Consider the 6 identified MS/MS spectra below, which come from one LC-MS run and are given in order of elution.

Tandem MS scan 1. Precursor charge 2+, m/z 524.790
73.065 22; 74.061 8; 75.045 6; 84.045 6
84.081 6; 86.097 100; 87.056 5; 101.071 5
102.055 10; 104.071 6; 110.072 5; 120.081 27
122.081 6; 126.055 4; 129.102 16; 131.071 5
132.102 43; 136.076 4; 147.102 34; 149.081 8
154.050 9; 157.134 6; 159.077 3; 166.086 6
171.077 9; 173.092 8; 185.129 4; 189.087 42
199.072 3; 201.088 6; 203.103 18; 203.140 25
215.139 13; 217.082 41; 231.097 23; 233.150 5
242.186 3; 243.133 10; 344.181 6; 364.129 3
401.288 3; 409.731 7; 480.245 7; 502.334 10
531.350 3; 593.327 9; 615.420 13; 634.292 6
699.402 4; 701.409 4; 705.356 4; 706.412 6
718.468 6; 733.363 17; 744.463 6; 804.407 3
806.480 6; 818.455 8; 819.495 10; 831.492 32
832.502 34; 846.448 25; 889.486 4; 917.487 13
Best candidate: SENFRVIAL
Probability: 90%
Fragment ions:
73.065 22 <unassigned>; 74.061 8 <unassigned>; 75.045 6 <unassigned>; 84.045 6 <Imm-E-H2O>
84.081 6 <unassigned>; 86.097 100 <Imm-L/I>; 87.056 5 <Imm-N>; 101.071 5 <unassigned>
102.055 10 <Imm-E>; 104.071 6 <unassigned>; 110.072 5 <unassigned>; 120.081 27 <Imm-F>
122.081 6 <unassigned>; 126.055 4 <unassigned>; 129.102 16 <unassigned>; 131.071 5 <unassigned>
132.102 43 <y1>; 136.076 4 <unassigned>; 147.102 34 <unassigned>; 149.081 8 <unassigned>
154.050 9 <unassigned>; 157.134 6 <unassigned>; 159.077 3 <unassigned>; 166.086 6 <unassigned>
171.077 9 <unassigned>; 173.092 8 <unassigned>; 185.129 4 <y2-H2O>; 189.087 42 <a2>
199.072 3 <b2-H2O>; 201.088 6 <unassigned>; 203.103 18 <unassigned>; 203.140 25 <y2>
215.139 13 <unassigned>; 217.082 41 <b2>; 231.097 23 <unassigned>; 233.150 5 <unassigned>
242.186 3 <unassigned>; 243.133 10 <unassigned>; 344.181 6 <unassigned>; 364.129 3 <unassigned>
401.288 3 <unassigned>; 409.731 7 <unassigned>; 480.245 7 <unassigned>; 502.334 10 <unassigned>
531.350 3 <unassigned>; 593.327 9 <unassigned>; 615.420 13 <unassigned>; 634.292 6 <b5>
699.402 4 <unassigned>; 701.409 4 <unassigned>; 705.356 4 <unassigned>; 706.412 6 <unassigned>
718.468 6 <y6>; 733.363 17 <b6>; 744.463 6 <unassigned>; 804.407 3 <unassigned>
806.480 6 <unassigned>; 818.455 8 <a7>; 819.495 10 <unassigned>; 831.492 32 <unassigned>
832.502 34 <y7>; 846.448 25 <b7>; 889.486 4 <a8>; 917.487 13 <b8>

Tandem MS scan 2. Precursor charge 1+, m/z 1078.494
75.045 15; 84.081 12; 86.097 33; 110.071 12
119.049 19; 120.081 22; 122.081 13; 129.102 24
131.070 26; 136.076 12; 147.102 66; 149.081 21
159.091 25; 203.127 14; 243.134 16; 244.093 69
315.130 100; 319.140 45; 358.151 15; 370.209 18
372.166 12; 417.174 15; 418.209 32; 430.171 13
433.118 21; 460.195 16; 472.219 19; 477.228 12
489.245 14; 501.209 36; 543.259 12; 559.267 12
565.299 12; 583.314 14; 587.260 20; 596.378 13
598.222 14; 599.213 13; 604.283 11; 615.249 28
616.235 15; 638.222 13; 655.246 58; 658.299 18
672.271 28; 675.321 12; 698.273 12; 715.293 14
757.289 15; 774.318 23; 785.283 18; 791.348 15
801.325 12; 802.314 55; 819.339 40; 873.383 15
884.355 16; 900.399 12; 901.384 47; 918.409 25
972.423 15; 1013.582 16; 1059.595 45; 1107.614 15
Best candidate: NEAWNGFVAA
Probability: 99%
Fragment ions:
75.045 15 <unassigned>; 84.081 12 <unassigned>; 86.097 33 <unassigned>; 110.071 12 <unassigned>
119.049 19 <unassigned>; 120.081 22 <Imm-F>; 122.081 13 <unassigned>; 129.102 24 <unassigned>
131.070 26 <unassigned>; 136.076 12 <unassigned>; 147.102 66 <unassigned>; 149.081 21 <unassigned>
159.091 25 <Imm-W>; 203.127 14 <unassigned>; 243.134 16 <unassigned>; 244.093 69 <b2>
315.130 100 <b3>; 319.140 45 <internal NGF>; 358.151 15 <internal WNG>; 370.209 18 <unassigned>
372.166 12 <internal AWN>; 417.174 15 <unassigned>; 418.209 32 <internal NGFV>; 430.171 13 <unassigned>
433.118 21 <unassigned>; 460.195 16 <unassigned>; 472.219 19 <unassigned>; 477.228 12 <unassigned>
489.245 14 <unassigned>; 501.209 36 <b4>; 543.259 12 <unassigned>; 559.267 12 <unassigned>
565.299 12 <unassigned>; 583.314 14 <unassigned>; 587.260 20 <a5>; 596.378 13 <unassigned>
598.222 14 <b5-NH3>; 599.213 13 <unassigned>; 604.283 11 <unassigned>; 615.249 28 <b5>
616.235 15 <unassigned>; 638.222 13 <unassigned>; 655.246 58 <b6-NH3>; 658.299 18 <unassigned>
672.271 28 <b6>; 675.321 12 <unassigned>; 698.273 12 <unassigned>; 715.293 14 <unassigned>
757.289 15 <unassigned>; 774.318 23 <unassigned>; 785.283 18 <unassigned>; 791.348 15 <a7>
801.325 12 <b7-H2O>; 802.314 55 <b7-NH3>; 819.339 40 <b7>; 873.383 15 <unassigned>
884.355 16 <unassigned>; 900.399 12 <b8-H2O>; 901.384 47 <b8-NH3>; 918.409 25 <b8>
972.423 15 <b9-NH3>; 1013.582 16 <unassigned>; 1059.595 45 <unassigned>; 1107.614 15 <unassigned>

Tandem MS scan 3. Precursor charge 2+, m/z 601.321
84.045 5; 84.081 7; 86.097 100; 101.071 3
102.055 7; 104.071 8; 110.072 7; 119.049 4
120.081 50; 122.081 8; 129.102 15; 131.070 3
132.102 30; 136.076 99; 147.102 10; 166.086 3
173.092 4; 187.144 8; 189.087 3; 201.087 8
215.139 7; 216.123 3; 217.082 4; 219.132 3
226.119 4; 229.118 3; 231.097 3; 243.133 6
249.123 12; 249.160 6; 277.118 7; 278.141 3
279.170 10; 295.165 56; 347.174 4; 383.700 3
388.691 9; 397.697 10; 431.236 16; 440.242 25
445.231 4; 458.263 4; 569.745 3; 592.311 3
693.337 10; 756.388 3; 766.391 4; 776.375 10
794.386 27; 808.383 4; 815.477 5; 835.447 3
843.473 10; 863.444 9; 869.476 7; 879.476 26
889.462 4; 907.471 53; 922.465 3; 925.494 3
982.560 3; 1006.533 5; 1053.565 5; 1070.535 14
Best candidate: FERLM[Oxidation]TIYL
Probability: 90%
Fragment ions:
84.045 5 <Imm-E-H2O>; 84.081 7 <unassigned>; 86.097 100 <Imm-L/I>; 101.071 3 <unassigned>
102.055 7 <Imm-E>; 104.071 8 <unassigned>; 110.072 7 <unassigned>; 119.049 4 <unassigned>
120.081 50 <Imm-F>; 122.081 8 <unassigned>; 129.102 15 <unassigned>; 131.070 3 <unassigned>
132.102 30 <y1>; 136.076 99 <Imm-Y>; 147.102 10 <unassigned>; 166.086 3 <unassigned>
173.092 4 <unassigned>; 187.144 8 <internal TI-CO>; 189.087 3 <unassigned>; 201.087 8 <unassigned>
215.139 7 <internal TI>; 216.123 3 <unassigned>; 217.082 4 <unassigned>; 219.132 3 <unassigned>
226.119 4 <unassigned>; 229.118 3 <unassigned>; 231.097 3 <unassigned>; 243.133 6 <unassigned>
249.123 12 <a2>; 249.160 6 <unassigned>; 277.118 7 <b2>; 278.141 3 <unassigned>
279.170 10 <unassigned>; 295.165 56 <y2>; 347.174 4 <b5++>; 383.700 3 <unassigned>
388.691 9 <b6-H2O++>; 397.697 10 <b6++>; 431.236 16 <unassigned>; 440.242 25 <unassigned>
445.231 4 <b7-H2O++>; 458.263 4 <unassigned>; 569.745 3 <unassigned>; 592.311 3 <p-H2O++>
693.337 10 <b5>; 756.388 3 <unassigned>; 766.391 4 <a6>; 776.375 10 <b6-H2O>
794.386 27 <b6>; 808.383 4 <unassigned>; 815.477 5 <unassigned>; 835.447 3 <unassigned>
843.473 10 <b7-CH4SO>; 863.444 9 <unassigned>; 869.476 7 <unassigned>; 879.476 26 <a7>
889.462 4 <b7-H2O>; 907.471 53 <b7>; 922.465 3 <unassigned>; 925.494 3 <unassigned>
982.560 3 <unassigned>; 1006.533 5 <b8-CH4SO>; 1053.565 5 <unassigned>; 1070.535 14 <b8>

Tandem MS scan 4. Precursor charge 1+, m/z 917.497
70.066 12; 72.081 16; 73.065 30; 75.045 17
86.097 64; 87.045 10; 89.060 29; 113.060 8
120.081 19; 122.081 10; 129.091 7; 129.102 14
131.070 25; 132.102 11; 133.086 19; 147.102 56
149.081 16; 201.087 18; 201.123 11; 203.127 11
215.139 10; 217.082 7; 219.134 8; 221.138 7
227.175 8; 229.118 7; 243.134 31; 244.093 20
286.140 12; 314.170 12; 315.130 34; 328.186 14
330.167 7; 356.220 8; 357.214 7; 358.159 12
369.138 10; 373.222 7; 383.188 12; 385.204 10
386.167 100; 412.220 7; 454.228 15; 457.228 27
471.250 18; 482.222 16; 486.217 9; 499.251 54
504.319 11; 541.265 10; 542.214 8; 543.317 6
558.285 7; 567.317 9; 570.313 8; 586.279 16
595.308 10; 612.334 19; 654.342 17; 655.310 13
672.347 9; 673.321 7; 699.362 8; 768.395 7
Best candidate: NEAAILSSL
Probability: 99%
Fragment ions:
70.066 12 <unassigned>; 72.081 16 <unassigned>; 73.065 30 <unassigned>; 75.045 17 <unassigned>
86.097 64 <Imm-L/I>; 87.045 10 <unassigned>; 89.060 29 <unassigned>; 113.060 8 <unassigned>
120.081 19 <unassigned>; 122.081 10 <unassigned>; 129.091 7 <unassigned>; 129.102 14 <unassigned>
131.070 25 <unassigned>; 132.102 11 <y1>; 133.086 19 <unassigned>; 147.102 56 <unassigned>
149.081 16 <unassigned>; 201.087 18 <unassigned>; 201.123 11 <y2-H2O>; 203.127 11 <unassigned>
215.139 10 <unassigned>; 217.082 7 <unassigned>; 219.134 8 <y2>; 221.138 7 <unassigned>
227.175 8 <unassigned>; 229.118 7 <unassigned>; 243.134 31 <unassigned>; 244.093 20 <b2>
286.140 12 <unassigned>; 314.170 12 <unassigned>; 315.130 34 <b3>; 328.186 14 <unassigned>
330.167 7 <unassigned>; 356.220 8 <unassigned>; 357.214 7 <unassigned>; 358.159 12 <unassigned>
369.138 10 <b4-NH3>; 373.222 7 <unassigned>; 383.188 12 <unassigned>; 385.204 10 <unassigned>
386.167 100 <b4>; 412.220 7 <unassigned>; 454.228 15 <unassigned>; 457.228 27 <unassigned>
471.250 18 <unassigned>; 482.222 16 <b5-NH3>; 486.217 9 <unassigned>; 499.251 54 <b5>
504.319 11 <unassigned>; 541.265 10 <unassigned>; 542.214 8 <unassigned>; 543.317 6 <unassigned>
558.285 7 <unassigned>; 567.317 9 <unassigned>; 570.313 8 <unassigned>; 586.279 16 <unassigned>
595.308 10 <b6-NH3>; 612.334 19 <b6>; 654.342 17 <unassigned>; 655.310 13 <unassigned>
672.347 9 <unassigned>; 673.321 7 <unassigned>; 699.362 8 <b7>; 768.395 7 <b8-H2O>

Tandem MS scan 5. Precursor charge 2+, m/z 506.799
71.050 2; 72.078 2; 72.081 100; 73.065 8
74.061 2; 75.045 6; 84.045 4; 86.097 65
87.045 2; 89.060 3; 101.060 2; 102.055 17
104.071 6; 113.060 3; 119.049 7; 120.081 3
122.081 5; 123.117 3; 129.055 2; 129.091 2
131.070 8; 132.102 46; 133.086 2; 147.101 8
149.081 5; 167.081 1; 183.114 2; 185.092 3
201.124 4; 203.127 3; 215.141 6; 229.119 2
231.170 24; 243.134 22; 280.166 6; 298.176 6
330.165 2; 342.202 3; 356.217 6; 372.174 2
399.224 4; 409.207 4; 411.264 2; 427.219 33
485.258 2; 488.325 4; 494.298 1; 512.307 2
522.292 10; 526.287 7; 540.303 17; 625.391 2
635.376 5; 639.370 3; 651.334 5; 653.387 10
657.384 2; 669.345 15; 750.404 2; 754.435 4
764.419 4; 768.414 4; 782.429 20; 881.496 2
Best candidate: IELPSLEVL
Probability: 99%
Fragment ions:
71.050 2 <unassigned>; 72.078 2 <unassigned>; 72.081 100 <Imm-V>; 73.065 8 <unassigned>
74.061 2 <unassigned>; 75.045 6 <unassigned>; 84.045 4 <Imm-E-H2O>; 86.097 65 <Imm-L/I>
87.045 2 <unassigned>; 89.060 3 <unassigned>; 101.060 2 <unassigned>; 102.055 17 <Imm-E>
104.071 6 <unassigned>; 113.060 3 <unassigned>; 119.049 7 <unassigned>; 120.081 3 <unassigned>
122.081 5 <unassigned>; 123.117 3 <unassigned>; 129.055 2 <unassigned>; 129.091 2 <unassigned>
131.070 8 <unassigned>; 132.102 46 <y1>; 133.086 2 <unassigned>; 147.101 8 <unassigned>
149.081 5 <unassigned>; 167.081 1 <internal PS-H2O>; 183.114 2 <internal SL-H2O>; 185.092 3 <internal PS>
201.124 4 <internal SL>; 203.127 3 <unassigned>; 215.141 6 <a2>; 229.119 2 <internal EV>
231.170 24 <y2>; 243.134 22 <b2>; 280.166 6 <internal LPS-H2O>; 298.176 6 <internal LPS>
330.165 2 <internal SLE>; 342.202 3 <y3-H2O>; 356.217 6 <b3>; 372.174 2 <unassigned>
399.224 4 <unassigned>; 409.207 4 <unassigned>; 411.264 2 <unassigned>; 427.219 33 <internal ELPS>
485.258 2 <unassigned>; 488.325 4 <unassigned>; 494.298 1 <unassigned>; 512.307 2 <a5>
522.292 10 <b5-H2O>; 526.287 7 <internal PSLEV>; 540.303 17 <b5>; 625.391 2 <a6>
635.376 5 <b6-H2O>; 639.370 3 <y6-H2O>; 651.334 5 <unassigned>; 653.387 10 <b6>
657.384 2 <y6>; 669.345 15 <unassigned>; 750.404 2 <unassigned>; 754.435 4 <a7>
764.419 4 <b7-H2O>; 768.414 4 <unassigned>; 782.429 20 <b7>; 881.496 2 <b8>

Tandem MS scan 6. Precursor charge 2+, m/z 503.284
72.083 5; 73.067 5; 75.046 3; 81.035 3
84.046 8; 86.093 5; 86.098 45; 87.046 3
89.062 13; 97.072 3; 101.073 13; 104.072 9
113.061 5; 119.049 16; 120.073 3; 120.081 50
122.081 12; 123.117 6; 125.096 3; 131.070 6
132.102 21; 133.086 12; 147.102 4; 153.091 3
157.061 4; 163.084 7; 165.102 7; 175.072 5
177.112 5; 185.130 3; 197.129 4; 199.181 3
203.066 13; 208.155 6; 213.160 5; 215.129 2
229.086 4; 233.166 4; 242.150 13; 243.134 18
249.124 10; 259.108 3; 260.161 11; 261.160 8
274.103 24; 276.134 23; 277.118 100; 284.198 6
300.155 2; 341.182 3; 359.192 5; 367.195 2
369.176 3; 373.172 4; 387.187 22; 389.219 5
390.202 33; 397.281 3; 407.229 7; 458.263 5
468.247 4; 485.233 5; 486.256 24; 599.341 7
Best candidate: SDALVIFQL
Probability: 99%
Fragment ions:
72.083 5 <Imm-V>; 73.067 5 <unassigned>; 75.046 3 <unassigned>; 81.035 3 <unassigned>
84.046 8 <unassigned>; 86.093 5 <unassigned>; 86.098 45 <Imm-L/I>; 87.046 3 <unassigned>
89.062 13 <unassigned>; 97.072 3 <unassigned>; 101.073 13 <unassigned>; 104.072 9 <unassigned>
113.061 5 <unassigned>; 119.049 16 <unassigned>; 120.073 3 <unassigned>; 120.081 50 <Imm-F>
122.081 12 <unassigned>; 123.117 6 <unassigned>; 125.096 3 <unassigned>; 131.070 6 <unassigned>
132.102 21 <y1>; 133.086 12 <unassigned>; 147.102 4 <unassigned>; 153.091 3 <unassigned>
157.061 4 <unassigned>; 163.084 7 <unassigned>; 165.102 7 <unassigned>; 175.072 5 <a2>
177.112 5 <unassigned>; 185.130 3 <internal AL>; 197.129 4 <unassigned>; 199.181 3 <unassigned>
203.066 13 <b2>; 208.155 6 <unassigned>; 213.160 5 <internal LV>; 215.129 2 <unassigned>
229.086 4 <unassigned>; 233.166 4 <internal IF-CO>; 242.150 13 <y2-H2O>; 243.134 18 <y2-NH3>
249.124 10 <unassigned>; 259.108 3 <unassigned>; 260.161 11 <y2>; 261.160 8 <internal IF>
274.103 24 <b3>; 276.134 23 <internal FQ>; 277.118 100 <unassigned>; 284.198 6 <internal ALV>
300.155 2 <internal DAL>; 341.182 3 <unassigned>; 359.192 5 <a4>; 367.195 2 <unassigned>
369.176 3 <b4-H2O>; 373.172 4 <unassigned>; 387.187 22 <b4>; 389.219 5 <y3-H2O>
390.202 33 <y3-NH3>; 397.281 3 <internal ALVI>; 407.229 7 <y3>; 458.263 5 <a5>
468.247 4 <b5-H2O>; 485.233 5 <unassigned>; 486.256 24 <b5>; 599.341 7 <b6>

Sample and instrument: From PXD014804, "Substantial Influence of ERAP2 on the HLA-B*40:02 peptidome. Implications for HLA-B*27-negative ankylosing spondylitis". Material from Homo sapiens was analysed. Sample details: strain: HMy2.C1R transfected with HLA-B*40:02; material: B lymphoblastoid cells; extract: HLA class I-bound peptides (W6/32 immunoaffinity, acid elution). Protease treatment was omitted before the peptides were measured. Fragment spectra were generated by HCD and measured on Q Exactive.